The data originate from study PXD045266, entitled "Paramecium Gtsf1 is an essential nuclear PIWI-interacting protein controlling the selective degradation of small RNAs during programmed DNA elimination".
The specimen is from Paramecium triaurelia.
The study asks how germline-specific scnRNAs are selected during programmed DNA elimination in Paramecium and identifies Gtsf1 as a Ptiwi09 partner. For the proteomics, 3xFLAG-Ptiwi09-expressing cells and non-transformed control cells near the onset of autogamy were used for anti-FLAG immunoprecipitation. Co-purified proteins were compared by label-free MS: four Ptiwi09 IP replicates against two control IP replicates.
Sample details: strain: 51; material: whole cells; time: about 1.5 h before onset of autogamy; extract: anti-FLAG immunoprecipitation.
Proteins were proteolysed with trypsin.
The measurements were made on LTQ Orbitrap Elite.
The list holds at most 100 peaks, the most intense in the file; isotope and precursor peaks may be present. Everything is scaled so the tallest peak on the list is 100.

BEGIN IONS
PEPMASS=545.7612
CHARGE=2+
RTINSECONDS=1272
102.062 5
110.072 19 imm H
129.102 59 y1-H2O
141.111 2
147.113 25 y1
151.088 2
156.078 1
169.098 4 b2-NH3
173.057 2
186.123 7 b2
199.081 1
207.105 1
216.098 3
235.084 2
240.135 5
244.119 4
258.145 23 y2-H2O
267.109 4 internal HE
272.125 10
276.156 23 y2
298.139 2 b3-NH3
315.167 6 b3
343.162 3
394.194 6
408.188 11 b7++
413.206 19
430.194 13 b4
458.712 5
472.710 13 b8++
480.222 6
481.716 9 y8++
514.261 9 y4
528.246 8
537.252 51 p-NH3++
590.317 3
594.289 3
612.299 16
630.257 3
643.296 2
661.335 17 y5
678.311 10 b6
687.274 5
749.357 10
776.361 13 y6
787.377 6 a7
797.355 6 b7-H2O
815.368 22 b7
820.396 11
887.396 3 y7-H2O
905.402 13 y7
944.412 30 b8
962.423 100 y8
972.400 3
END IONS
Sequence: KGEDFTHEK (confident, 99%)
Mods: none
Chemical formula: C47H71N13O17
Theoretical neutral mass: 1089.5091 Da
Precursor error: -1.1 ppm
Share of listed intensity explained: 78%
Backbone bonds with an ion: 8 of 8
Stretches of unproven order: none